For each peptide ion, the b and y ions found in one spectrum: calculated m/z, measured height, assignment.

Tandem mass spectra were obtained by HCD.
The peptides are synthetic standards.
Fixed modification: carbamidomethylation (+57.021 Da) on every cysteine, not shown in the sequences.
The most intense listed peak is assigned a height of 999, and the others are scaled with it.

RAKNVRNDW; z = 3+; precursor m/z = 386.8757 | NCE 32
* 205.097,130 y1
* 228.146,150 b2
* 235.645,30 b4^2
* 320.124,30 y2
* 356.240,240 b3
* 363.230,200 b6^2
* 420.252,210 b7^2
* 470.283,100 b4
* 477.765,999 b8^2
* 569.352,40 b5
* 590.268,170 y4
* 689.337,190 y5
* 803.379,40 y6

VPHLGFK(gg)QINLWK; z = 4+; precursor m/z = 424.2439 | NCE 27
* 147.113,400 y1
* 197.128,60 b2
* 223.642,40 y3^2
* 326.184,50 b6^2
* 333.192,669 y2
* 334.187,220 b3
* 337.205,30 y5^2
* 446.276,430 y3
* 447.271,120 b4
* 499.949,60 y11^3
* 504.293,280 b5
* 511.283,180 b8^2
* 522.303,150 y7^2
* 532.300,589 y12^3
* 560.319,999 y4
* 567.825,70 b9^2
* 595.838,100 y8^2
* 624.348,120 y9^2
* 624.846,110 b10^2
* 651.361,60 b6
* 673.403,579 y5
* 680.890,200 y10^2
* 681.388,160 b11^2
* 749.420,130 y11^2
* 801.462,380 y6
* 893.499,20 b7
* 1021.558,20 b8
* 1043.600,20 y7

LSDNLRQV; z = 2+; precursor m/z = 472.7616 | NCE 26
* 118.086,50 y1
* 201.123,250 b2
* 246.145,30 y2
* 316.150,50 b3
* 372.704,10 y6^2
* 402.246,230 y3
* 414.222,20 b7^2
* 416.220,40 y7^2
* 430.193,40 b4
* 515.330,110 y4
* 543.277,20 b5
* 629.373,240 y5
* 699.378,80 b6
* 744.400,809 y6
* 827.437,40 b7
* 831.432,999 y7

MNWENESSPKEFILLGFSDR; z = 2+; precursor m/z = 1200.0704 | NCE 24
* 175.119,490 y1
* 246.091,130 b2
* 377.178,220 y3
* 432.170,70 b3
* 561.213,130 b4
* 581.268,999 y5
* 675.255,130 b5
* 694.352,490 y6
* 804.298,240 b6
* 807.436,390 y7
* 891.330,70 b7
* 919.968,290 y16^2
* 978.362,110 b8
* 984.489,190 y17^2
* 1067.588,250 y9
* 1077.529,310 y18^2
* 1134.550,100 y19^2
* 1196.631,210 y10
* 1332.552,160 b11
* 1421.779,649 y12
* 1479.621,70 b12
* 1508.811,190 y13
* 1592.705,160 b13
* 1595.843,290 y14
* 1705.789,150 b14
* 1724.885,60 y15
* 1818.873,220 b15
* 1838.928,80 y16

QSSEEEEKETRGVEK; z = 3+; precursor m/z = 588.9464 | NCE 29
* 147.113,260 y1
* 216.098,150 b2
* 276.155,70 y2
* 345.201,450 y6^2
* 473.769,250 y8^2
* 538.291,280 y9^2
* 602.812,320 y10^2
* 667.333,529 y11^2
* 731.855,200 y12^2
* 775.371,999 y13^2
* 809.863,240 b14^2
* 818.437,130 y7
* 818.887,749 y14^2
* 946.532,50 y8

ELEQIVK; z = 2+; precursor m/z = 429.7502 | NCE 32
* 147.113,999 y1
* 243.134,90 b2
* 246.181,869 y2
* 359.265,380 y3
* 365.229,20 y6^2
* 487.324,330 y4
* 616.366,739 y5
* 729.451,90 y6

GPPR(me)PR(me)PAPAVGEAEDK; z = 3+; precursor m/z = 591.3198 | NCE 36
* 147.113,360 y1
* 155.081,110 b2
* 252.134,10 b3
* 262.140,669 y2
* 345.214,50 b6^2
* 391.182,50 y3
* 422.251,20 b4
* 429.259,40 b8^2
* 458.225,50 y9^2
* 462.219,110 y4
* 513.304,120 b10^2
* 562.838,100 b11^2
* 648.284,90 y6
* 655.870,999 b13^2
* 675.854,80 y13^2
* 691.389,460 b14^2
* 755.910,849 b15^2
* 813.423,839 b16^2
* 818.389,40 y8
* 915.442,90 y9
* 1083.532,40 y11

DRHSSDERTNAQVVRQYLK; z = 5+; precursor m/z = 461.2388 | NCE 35
* 147.113,999 y1
* 205.101,500 b3^2
* 248.617,220 b4^2
* 260.197,180 y2
* 272.135,400 b2
* 276.163,10 y4^2
* 292.133,100 b5^2
* 328.481,20 b8^3
* 349.646,280 b6^2
* 354.214,20 y5^2
* 400.178,130 b10^3
* 403.748,70 y6^2
* 409.194,410 b3
* 414.168,30 b7^2
* 423.260,30 y3
* 423.857,160 b11^3
* 440.586,10 y11^3
* 453.282,110 y7^2
* 466.543,110 b12^3
* 492.218,20 b8^2
* 492.620,30 y12^3
* 496.226,50 b4
* 517.311,30 y8^2
* 535.634,250 y13^3
* 542.742,20 b9^2
* 551.319,20 y4
* 552.830,30 y9^2
* 573.976,130 y14^3
* 584.623,300 b15^3
* 599.763,140 b10^2
* 602.987,120 y15^3
* 627.309,380 b16^3
* 631.997,90 y16^3
* 635.282,140 b11^2
* 660.375,60 y11^2
* 681.663,170 b17^3
* 698.285,120 b6
* 699.311,190 b12^2
* 707.420,20 y5
* 748.845,30 b13^2
* 806.488,30 y6
* 860.460,40 y14^2

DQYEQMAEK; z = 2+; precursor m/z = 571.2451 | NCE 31
* 147.113,150 y1
* 244.093,659 b2
* 276.155,110 y2
* 347.193,260 y3
* 407.156,40 b3
* 449.702,10 y7^2
* 478.233,250 y4
* 536.199,10 b4
* 606.292,240 y5
* 735.334,460 y6
* 898.398,999 y7

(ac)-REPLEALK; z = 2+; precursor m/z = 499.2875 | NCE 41
* 147.113,360 y1
* 199.119,110 b1
* 260.197,110 y2
* 269.653,10 b4^2
* 328.162,150 b2
* 331.234,50 y3
* 334.174,10 b5^2
* 425.214,100 b3
* 460.277,10 y4
* 538.298,280 b4
* 667.341,999 b5
* 670.413,20 y6
* 738.378,500 b6
* 851.462,50 b7

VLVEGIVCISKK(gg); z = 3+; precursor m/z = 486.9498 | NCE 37
* 213.160,999 b2
* 261.156,500 y1
* 312.228,80 b3
* 375.202,60 y5^2
* 389.251,509 y2
* 476.283,949 y3
* 498.292,180 b5
* 589.367,480 y4
* 611.376,90 b6
* 749.397,699 y5
* 848.466,460 y6
* 961.550,70 y7
* 1018.571,110 y8